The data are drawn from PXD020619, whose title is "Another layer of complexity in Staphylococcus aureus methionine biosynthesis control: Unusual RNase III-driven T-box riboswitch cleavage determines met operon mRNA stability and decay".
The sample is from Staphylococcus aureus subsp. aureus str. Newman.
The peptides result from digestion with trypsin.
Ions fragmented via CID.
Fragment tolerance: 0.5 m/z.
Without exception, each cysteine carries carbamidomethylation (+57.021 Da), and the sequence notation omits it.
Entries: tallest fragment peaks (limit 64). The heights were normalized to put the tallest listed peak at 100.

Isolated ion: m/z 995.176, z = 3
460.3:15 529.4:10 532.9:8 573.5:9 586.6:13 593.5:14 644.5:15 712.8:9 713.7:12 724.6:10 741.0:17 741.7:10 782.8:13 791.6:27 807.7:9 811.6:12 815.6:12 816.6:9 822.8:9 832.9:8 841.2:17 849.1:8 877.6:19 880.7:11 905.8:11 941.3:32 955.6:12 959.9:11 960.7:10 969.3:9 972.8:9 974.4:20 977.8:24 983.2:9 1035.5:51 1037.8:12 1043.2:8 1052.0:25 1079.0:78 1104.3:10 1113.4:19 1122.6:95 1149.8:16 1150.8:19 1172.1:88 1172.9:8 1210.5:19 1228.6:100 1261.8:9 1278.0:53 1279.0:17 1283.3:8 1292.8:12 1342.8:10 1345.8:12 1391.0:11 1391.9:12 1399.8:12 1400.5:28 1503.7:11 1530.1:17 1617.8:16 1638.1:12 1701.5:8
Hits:
  NADEVIVSSTSAEVTPVIKLDGEPVNDGK, 99%
PTMs: none | Molecular formula: C127H211N33O49 | Theoretical neutral mass: 2982.5033 Da | Explained intensity: 38% | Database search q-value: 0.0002 | Taxon: Staphylococcus aureus | Precursor neutral mass: 2982.506 Da | Stretches of unproven order: N1-A2, D3-E4, V7-S8, S9-S11, P16-D21, G22-K29
Explained peaks: 741.0 (y14^2+), 791.6 (y15^2+), 815.6 (y8), 832.9 (y16-17^2+), 841.2 (y16^2+), 905.8 (y17^2+), 941.3 (y18^2+), 1079.0 (y21^2+), 1172.1 (y23^2+), 1228.6 (y24^2+), 1278.0 (y25^2+), 1391.0 (b27^2+ or y27-18^2+), 1399.8 (y27^2+), 1503.7 (b15)